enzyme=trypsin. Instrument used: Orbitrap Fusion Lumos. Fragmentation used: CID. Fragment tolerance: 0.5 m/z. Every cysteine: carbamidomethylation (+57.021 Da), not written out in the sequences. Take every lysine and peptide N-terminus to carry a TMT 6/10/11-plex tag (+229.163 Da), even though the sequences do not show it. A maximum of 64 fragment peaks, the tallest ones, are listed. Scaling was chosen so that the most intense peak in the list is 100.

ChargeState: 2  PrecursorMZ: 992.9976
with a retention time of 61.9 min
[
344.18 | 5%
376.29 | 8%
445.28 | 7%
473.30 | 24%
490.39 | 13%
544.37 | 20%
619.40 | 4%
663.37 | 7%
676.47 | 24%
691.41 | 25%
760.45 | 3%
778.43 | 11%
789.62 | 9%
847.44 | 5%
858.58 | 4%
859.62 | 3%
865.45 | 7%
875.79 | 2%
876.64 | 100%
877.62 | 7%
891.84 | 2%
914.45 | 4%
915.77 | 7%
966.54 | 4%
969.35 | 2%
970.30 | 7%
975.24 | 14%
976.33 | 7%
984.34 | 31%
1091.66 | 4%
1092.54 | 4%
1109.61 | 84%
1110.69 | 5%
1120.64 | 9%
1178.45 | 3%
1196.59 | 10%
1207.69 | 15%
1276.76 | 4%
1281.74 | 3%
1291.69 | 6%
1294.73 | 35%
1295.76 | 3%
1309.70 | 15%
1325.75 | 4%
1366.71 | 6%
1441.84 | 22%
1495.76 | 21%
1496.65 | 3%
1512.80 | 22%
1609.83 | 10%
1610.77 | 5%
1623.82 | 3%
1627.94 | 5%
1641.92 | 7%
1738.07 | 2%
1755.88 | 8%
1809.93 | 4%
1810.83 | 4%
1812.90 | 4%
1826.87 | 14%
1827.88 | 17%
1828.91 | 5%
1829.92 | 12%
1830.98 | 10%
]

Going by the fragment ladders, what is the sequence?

The precursor ion (m/z 992.9976, charge 2+) has a neutral mass of 1983.981 Da.

y series | from C-terminus | start H2O + H+ (19.018):
y1 376.29: +357.27 = K(+229.16)
y2 490.39: +114.10 = N
y3 619.40: +129.01 = E
y4 676.47: +57.07 = G
y5 789.62: +113.15 = L/I
y6 876.64: +87.02 = S
y8 1120.64: +244.00 = a gap that may be D + E, or F + P, or L/I + M, or M(+15.99) + P (this step gives no order)
y9 1207.69: +87.05 = S
y10 1294.73: +87.04 = S
y11 1441.84: +147.11 = F
y12 1512.80: +70.96 = A
y13 1641.92: +129.12 = E
The last y ion falls 343.07 short of MH+, which corresponds to N with the terminal +229.16

b-ion series, N-terminus onward, starting at 1.007 (a proton):
b1 344.18: +343.17 = N with the terminal +229.16
b2 473.30: +129.12 = E
b3 544.37: +71.07 = A
b4 691.41: +147.04 = F
b5 778.43: +87.02 = S
b6 865.45: +87.02 = S
b8 1109.61: +244.16 = a gap that may be D + E, or F + P, or L/I + M, or M(+15.99) + P (this step gives no order)
b9 1196.59: +86.98 = S
b10 1309.70: +113.11 = L/I
b11 1366.71: +57.01 = G
b12 1495.76: +129.05 = E
b13 1609.83: +114.07 = N
Subtracting water and the last b ion from MH+: 357.15 = K(+229.16)

These steps get as far as NEAFSS[244.16]SLGENK, leaving the gaps open. L is written for L/I.

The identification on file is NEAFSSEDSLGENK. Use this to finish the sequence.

ED weighs 244.070, for the gap of 244.16.
Peptide mass: 1983.979 Da (calculated).

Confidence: firm
What each peak is: 876.64 y6+ | 1109.61 b8+ | 1294.73 y10+ | 984.34 p-H2O++ | 691.41 b4+ | 473.30 b2+ | 676.47 y4+ | 1441.84 y11+ | 1512.80 y12+ | 1495.76 b12+ | 544.37 b3+ | 1309.70 b10+ | 1207.69 y9+ | 490.39 y2+ | 778.43 b5+ | 1196.59 b9+ | 1609.83 b13+ | 1120.64 y8+ | 789.62 y5+ | 376.29 y1+ | 663.37 a4+ | 1641.92 y13+ | 865.45 b6+ | 445.28 a2+ | 877.62 y6+ M+1 | 1366.71 b11+ | 1291.69 b10-H2O+ | 1110.69 b8+ M+1 | 344.18 b1+ | 847.44 b6-H2O+ | 1610.77 b13+ M+1 | 966.54 a7+ | 1092.54 b8-NH3+ | 619.40 y3+ | 858.58 y6-H2O+ | 1091.66 b8-H2O+ | 1276.76 y10-H2O+ | 1496.65 b12+ M+1 | 1623.82 y13-H2O+ | 1295.76 y10+ M+1 | 1281.74 a10+ | 760.45 b5-H2O+ | 1178.45 b9-H2O+